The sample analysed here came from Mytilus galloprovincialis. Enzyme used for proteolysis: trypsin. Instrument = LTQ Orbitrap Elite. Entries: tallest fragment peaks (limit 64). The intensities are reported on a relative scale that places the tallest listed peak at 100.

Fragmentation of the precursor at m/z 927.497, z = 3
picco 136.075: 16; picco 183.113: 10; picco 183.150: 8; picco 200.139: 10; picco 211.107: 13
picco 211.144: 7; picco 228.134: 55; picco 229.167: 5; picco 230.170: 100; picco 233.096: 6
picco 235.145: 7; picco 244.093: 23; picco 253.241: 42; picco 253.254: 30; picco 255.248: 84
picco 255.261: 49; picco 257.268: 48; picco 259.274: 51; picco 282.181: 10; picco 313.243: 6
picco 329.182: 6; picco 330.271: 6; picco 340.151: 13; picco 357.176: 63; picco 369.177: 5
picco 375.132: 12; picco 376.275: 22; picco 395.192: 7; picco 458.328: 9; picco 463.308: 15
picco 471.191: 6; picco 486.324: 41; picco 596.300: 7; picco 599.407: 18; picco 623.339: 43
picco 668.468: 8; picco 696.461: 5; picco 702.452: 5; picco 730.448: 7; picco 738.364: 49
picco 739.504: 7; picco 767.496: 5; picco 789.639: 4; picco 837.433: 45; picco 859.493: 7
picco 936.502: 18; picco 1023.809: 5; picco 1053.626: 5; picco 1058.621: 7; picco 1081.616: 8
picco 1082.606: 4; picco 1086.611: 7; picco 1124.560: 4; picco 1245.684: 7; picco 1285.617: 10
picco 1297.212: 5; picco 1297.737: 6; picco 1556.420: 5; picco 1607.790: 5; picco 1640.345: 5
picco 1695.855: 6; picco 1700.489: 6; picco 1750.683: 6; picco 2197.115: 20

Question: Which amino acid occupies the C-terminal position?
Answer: That is lysine (K).

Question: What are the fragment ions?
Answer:
* 230.170 = cleaved tag
* 357.176 = b3
* 228.134 = b2
* 738.364 = y4
* 837.433 = y5
* 623.339 = y3
* 486.324 = GAK[TMT6plex] internal
* 376.275 = y1
* 599.407 = IGAK[TMT6plex] internal
* 936.502 = y6
* 136.075 = immonium Y
* 463.308 = y2
* 211.107 = b2-NH3
* 340.151 = b3-NH3
* 375.132 = NEM internal
* 1285.617 = y9
* 200.139 = a2
* 282.181 = PLA internal
* 1086.611 = b8
* 1058.621 = a8
* 596.300 = PLAQGE internal
* 471.191 = b4-NH3
* 329.182 = a3

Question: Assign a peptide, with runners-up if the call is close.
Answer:
  LNEMIGAK[TMT6plex]PLAQGEYVVDC[Carbamidomethyl]SK[TMT6plex] (high)